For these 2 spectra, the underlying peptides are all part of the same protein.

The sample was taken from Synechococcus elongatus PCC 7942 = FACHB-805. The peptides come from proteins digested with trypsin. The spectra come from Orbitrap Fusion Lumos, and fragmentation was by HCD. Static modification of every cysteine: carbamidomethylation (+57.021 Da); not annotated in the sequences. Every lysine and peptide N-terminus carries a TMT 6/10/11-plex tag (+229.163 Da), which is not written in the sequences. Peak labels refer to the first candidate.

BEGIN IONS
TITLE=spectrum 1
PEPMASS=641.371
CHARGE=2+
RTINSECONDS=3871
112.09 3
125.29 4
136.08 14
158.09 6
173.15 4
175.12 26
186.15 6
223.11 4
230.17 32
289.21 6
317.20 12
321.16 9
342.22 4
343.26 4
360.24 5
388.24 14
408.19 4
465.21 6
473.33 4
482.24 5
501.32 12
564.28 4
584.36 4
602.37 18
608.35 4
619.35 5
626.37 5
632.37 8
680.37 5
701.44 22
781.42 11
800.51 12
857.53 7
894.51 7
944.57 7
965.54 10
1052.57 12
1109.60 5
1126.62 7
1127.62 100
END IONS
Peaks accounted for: {"Imm-R-NH3": 112.09, "Imm-Y": 136.08, "y1-NH3": 158.09, "y1": 175.12, "intact tag": 230.17, "a1": 289.21, "b1": 317.20, "y2-NH3": 321.16, "a2": 360.24, "b2": 388.24, "y3-NH3": 408.19, "y4-NH3": 465.21, "a3": 473.33, "y4": 482.24, "b3": 501.32, "y5-NH3": 564.28, "b4-H2O": 584.36, "b4": 602.37, "precursor-H2O++": 632.37, "y6": 680.37, "b5": 701.44, "y7": 781.42, "b6": 800.51, "b7": 857.53, "y8": 894.51, "b8": 944.57, "y9": 965.54}
What it could be:
  SAITVVGSYR (confidence 99%)

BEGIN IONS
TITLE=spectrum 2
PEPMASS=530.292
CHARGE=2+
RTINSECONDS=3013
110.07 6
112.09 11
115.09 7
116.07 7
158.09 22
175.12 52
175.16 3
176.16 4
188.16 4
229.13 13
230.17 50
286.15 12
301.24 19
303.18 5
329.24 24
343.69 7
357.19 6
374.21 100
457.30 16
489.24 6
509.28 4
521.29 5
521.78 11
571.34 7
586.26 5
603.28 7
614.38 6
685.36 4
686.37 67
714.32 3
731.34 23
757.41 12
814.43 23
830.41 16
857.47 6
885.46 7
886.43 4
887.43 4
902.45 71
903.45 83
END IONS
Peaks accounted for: {"Imm-R-NH3": 112.09, "y1-NH3": 158.09, "y1": 175.12, "y2-NH3": 229.13, "intact tag": 230.17, "y3-NH3": 286.15, "a1": 301.24, "y3": 303.18, "b1": 329.24, "y4-NH3": 357.19, "y4": 374.21, "b2": 457.30, "y5": 489.24, "precursor-H2O++": 521.29, "precursor-NH3++": 521.78, "b3": 571.34, "y6-NH3": 586.26, "y6": 603.28, "b4": 686.37, "y7-NH3": 714.32, "y7": 731.34, "b5": 757.41, "b6": 814.43, "a7": 857.47, "b7": 885.46}
What it could be:
  VQNDAGAR (confidence 99%)

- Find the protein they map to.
  Uncharacterized protein (Synpcc7942_1434, Q31NA5).

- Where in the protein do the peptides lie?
  SAITVVGSYR (128-137), VQNDAGAR (154-161).

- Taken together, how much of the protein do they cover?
  In residues: 18 of 199, or 9%.